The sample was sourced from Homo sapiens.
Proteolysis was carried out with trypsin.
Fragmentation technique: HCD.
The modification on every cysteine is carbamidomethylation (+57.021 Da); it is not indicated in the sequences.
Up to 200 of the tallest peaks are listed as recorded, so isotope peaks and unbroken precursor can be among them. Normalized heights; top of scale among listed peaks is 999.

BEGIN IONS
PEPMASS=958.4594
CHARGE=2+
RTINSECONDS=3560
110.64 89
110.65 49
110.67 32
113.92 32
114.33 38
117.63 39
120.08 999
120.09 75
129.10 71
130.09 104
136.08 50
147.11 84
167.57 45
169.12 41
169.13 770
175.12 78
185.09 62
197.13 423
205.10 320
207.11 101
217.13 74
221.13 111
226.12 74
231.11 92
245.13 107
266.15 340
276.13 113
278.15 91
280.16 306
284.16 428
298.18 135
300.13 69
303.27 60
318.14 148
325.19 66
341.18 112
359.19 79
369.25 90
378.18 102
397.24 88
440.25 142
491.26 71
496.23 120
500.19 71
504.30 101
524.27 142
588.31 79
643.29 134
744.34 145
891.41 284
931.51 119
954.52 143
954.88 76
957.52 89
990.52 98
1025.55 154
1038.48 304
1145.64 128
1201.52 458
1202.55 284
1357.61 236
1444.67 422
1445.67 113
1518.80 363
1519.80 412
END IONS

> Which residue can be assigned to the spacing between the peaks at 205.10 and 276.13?
Between the peaks lies a gap of 71.03, matching alanine (A), for which the residue mass is 71.04.

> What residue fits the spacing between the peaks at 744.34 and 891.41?
Peak-to-peak difference 147.07; matches phenylalanine (F), residue mass 147.07.

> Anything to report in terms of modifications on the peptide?
Modifications to report: none.

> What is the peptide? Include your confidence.
#1 FGAPVSGVYFFTFSMMK: very strong, 99%

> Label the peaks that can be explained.
ion	m/z
y1 +K	147.11
y2 +M	278.15
y4 +SM	496.23
y5 +F	643.29
y6 +T	744.34
y7 +F	891.41
y8 +F	1038.48
y9 +Y	1201.52
y11 +GV	1357.61
y12 +S	1444.67
b2 +FG	205.10
b3 +A	276.13
y1-H2O	129.10
y1-NH3	130.09
internal-GAP	226.12
internal-PVS-H2O	266.15
internal-PVS	284.16
internal-GAPV	325.19
internal-PVSG	341.18
internal-PVSGV	440.25
F immonium	120.08
Y immonium	136.08
y12 iso1	1445.67